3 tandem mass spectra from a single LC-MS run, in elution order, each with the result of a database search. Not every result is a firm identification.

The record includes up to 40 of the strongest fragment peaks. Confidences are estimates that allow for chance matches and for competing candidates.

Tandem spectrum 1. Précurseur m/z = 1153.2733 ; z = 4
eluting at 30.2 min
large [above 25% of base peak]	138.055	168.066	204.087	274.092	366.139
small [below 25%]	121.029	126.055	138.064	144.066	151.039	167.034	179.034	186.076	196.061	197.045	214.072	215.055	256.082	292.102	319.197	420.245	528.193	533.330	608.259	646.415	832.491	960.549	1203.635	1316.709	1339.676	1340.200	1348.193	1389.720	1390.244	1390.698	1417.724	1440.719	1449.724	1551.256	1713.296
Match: M(ox)VSHHN(HexNAc4Hex5NeuAc1)LTTGATLINEQWLLTTAK with an M+1 precursor
ID confidence: 90%
Calculated monoisotopic mass: 4608.0570 Da; Explained intensity: 84%; Neutral mass: 4609.064 Da (M+1 peak)
Peak annotations:
  319.197 y3
  420.245 y4
  533.330 y5
  646.415 y6
  832.491 y7
  960.549 y8
  1203.635 y10
  1316.709 y11
  608.259 b5
  138.055 HexNAc fragment
  144.066 HexNAc fragment
  168.066 HexNAc-2H2O
  186.076 HexNAc-H2O
  204.087 HexNAc
  274.092 NeuAc-H2O
  292.102 NeuAc
  366.139 HexHexNAc
  528.193 Hex2HexNAc
  1348.193 Y0^2+
  1449.724 Y1^2+

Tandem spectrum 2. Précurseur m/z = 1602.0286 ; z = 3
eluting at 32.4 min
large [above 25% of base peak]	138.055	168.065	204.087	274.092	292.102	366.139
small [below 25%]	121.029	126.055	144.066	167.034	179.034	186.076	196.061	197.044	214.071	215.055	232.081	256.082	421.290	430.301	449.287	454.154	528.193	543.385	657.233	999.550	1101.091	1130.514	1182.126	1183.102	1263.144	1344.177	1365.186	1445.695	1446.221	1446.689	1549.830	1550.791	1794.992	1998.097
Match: VVLHPN(HexNAc5Hex6Fuc1NeuAc3)YSQVDIGLIK with an M+2 precursor
ID confidence: 90%
Calculated monoisotopic mass: 4801.0619 Da; Explained intensity: 87%; Species: Homo sapiens; Neutral mass: 4803.064 Da (M+2 peak)
Peak annotations:
  430.301 y4
  543.385 y5
  449.287 b4
  421.290 a4
  138.055 HexNAc fragment
  144.066 HexNAc fragment
  168.065 HexNAc-2H2O
  186.076 HexNAc-H2O
  204.087 HexNAc
  274.092 NeuAc-H2O
  292.102 NeuAc
  366.139 HexHexNAc
  528.193 Hex2HexNAc
  657.233 HexHexNAcNeuAc
  999.550 Y1^2+
  1101.091 Y2^2+
  1182.126 Y3^2+
  1263.144 Y4^2+
  1344.177 Y5^2+
  1794.992 Y0
  1998.097 Y1

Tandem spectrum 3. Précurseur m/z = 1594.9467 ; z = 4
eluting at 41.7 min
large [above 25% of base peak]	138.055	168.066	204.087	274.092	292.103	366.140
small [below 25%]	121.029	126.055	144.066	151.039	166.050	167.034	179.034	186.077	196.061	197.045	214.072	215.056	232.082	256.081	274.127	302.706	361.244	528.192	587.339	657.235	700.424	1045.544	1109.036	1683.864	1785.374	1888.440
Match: no reliable match
Neutral mass: 6375.758 Da

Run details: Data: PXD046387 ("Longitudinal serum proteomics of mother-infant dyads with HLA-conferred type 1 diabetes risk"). The material is from Homo sapiens. Recorded for this sample: material: serum; clinical group: HLA-conferred type 1 diabetes risk. Cleaved with trypsin. The mass spectrometer used was Q Exactive HF, with HCD as the fragmentation method.